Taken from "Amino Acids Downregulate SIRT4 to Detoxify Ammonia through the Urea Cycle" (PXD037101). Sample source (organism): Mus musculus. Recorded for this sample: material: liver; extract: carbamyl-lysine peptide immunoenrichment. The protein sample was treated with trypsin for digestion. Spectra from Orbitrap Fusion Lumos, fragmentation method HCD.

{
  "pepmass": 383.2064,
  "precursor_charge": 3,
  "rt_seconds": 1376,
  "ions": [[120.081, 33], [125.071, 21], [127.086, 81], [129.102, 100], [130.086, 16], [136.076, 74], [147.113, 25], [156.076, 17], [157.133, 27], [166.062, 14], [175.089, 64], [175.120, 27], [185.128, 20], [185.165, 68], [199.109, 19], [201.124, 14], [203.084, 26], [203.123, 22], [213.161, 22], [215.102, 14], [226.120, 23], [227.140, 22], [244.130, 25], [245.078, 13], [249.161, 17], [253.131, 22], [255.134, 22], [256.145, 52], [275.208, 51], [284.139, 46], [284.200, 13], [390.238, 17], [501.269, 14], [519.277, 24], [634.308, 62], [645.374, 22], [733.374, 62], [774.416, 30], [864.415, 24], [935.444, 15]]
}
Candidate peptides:
1) VLAMVDEDKK (almost certain)
Calculated monoisotopic mass: 1146.5955 Da
Mass error: +1.7 ppm
Intensity explained: 40%
Bonds covered: 8 of 9
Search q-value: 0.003
Protein match: Regucalcin (Rgn, Q64374)
Protein positions: 89-98
Organism: Mus musculus
Fragment annotation: 129.102 y1-H2O | 185.165 a2 | 634.308 y5 | 733.374 y6 | 275.208 y2 | 147.113 y1 | 864.415 y7 | 519.277 y4 | 213.161 b2 | 390.238 y3 | 130.086 y1-NH3 | 935.444 y8 | 501.269 y4-H2O | 284.200 b3